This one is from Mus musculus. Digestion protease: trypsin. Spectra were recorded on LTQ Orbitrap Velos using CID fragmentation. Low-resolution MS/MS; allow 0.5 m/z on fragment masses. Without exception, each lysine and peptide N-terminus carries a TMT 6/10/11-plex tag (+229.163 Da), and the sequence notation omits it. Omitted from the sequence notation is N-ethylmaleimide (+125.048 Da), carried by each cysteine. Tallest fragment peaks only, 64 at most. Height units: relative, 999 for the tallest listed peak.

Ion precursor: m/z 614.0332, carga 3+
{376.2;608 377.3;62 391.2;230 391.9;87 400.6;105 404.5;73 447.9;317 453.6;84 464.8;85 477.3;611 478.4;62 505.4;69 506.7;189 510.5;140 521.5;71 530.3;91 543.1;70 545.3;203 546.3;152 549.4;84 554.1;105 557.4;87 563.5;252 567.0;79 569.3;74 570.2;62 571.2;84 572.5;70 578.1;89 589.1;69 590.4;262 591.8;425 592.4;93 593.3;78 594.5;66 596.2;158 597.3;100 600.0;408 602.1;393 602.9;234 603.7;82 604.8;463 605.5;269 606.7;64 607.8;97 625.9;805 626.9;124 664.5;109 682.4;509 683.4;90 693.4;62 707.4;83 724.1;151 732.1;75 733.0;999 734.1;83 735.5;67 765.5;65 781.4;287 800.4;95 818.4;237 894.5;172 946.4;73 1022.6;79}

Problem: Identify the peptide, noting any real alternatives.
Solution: LNPQVLQCLTK [0.99]

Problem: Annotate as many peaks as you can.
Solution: 376.2 (y1); 377.3 (y1 iso1); 391.2 (b5^2); 447.9 (b6^2); 477.3 (y2); 478.4 (y2 iso1); 530.3 (y6^2); 572.5 (y3-18); 590.4 (y3); 625.9 (b8^2); 682.4 (b4 or b9^2); 724.1 (b10-18^2); 733.0 (b10^2); 781.4 (b5); 800.4 (y4-18); 818.4 (y4); 894.5 (b6); 946.4 (y5); 1022.6 (b7)

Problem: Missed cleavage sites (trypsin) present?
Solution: None were missed.